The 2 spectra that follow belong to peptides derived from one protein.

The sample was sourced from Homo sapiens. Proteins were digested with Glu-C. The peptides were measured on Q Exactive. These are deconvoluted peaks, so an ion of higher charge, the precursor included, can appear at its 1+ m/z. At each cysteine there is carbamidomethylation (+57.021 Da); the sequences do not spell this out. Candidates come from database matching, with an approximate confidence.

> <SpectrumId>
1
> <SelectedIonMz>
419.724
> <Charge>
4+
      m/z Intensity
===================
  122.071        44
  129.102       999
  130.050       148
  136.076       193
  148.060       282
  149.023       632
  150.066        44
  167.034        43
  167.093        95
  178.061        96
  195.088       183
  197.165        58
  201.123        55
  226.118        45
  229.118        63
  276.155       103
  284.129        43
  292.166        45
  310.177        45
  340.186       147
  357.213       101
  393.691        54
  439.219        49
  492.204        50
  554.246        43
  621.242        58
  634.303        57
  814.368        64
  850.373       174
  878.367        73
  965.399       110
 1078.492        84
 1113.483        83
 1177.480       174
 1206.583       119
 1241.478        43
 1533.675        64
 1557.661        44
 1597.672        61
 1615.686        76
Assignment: KLDIKLDSEDKDKE - very strong, 99%
Fragment matches: {"130.050": "y1-H2O", "148.060": "y1", "276.155": "y2", "284.129": "y7+++", "340.186": "b3-NH3", "357.213": "b3", "634.303": "y5", "850.373": "y7", "965.399": "y8", "1078.492": "y9", "1206.583": "y10"}

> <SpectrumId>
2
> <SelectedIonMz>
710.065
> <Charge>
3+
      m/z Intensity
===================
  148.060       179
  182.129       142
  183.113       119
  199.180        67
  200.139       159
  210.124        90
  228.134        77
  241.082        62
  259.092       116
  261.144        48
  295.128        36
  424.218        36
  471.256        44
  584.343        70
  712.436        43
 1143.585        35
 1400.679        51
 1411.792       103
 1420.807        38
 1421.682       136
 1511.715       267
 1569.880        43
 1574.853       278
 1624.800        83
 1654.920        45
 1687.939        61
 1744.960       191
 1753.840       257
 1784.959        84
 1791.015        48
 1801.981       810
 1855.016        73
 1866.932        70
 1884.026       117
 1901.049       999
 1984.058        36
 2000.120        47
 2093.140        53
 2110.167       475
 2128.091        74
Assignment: QVVGGIYGVLNRKRGHVFE - very strong, 99%
Fragment matches: {"148.060": "y1", "200.139": "a2", "210.124": "b2-H2O", "228.134": "b2", "295.128": "y2", "424.218": "b5-NH3", "1411.792": "y12", "1574.853": "y13", "1687.939": "y14", "1744.960": "y15", "1784.959": "y16-NH3", "1801.981": "y16", "1884.026": "y17-NH3", "1901.049": "y17", "2000.120": "y18"}

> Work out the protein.
Elongation factor 2 (EEF2, P13639).

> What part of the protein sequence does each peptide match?
KLDIKLDSEDKDKE (318-331), QVVGGIYGVLNRKRGHVFE (754-772).

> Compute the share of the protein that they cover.
The coverage comes to 33 of 858 residues, or 4%.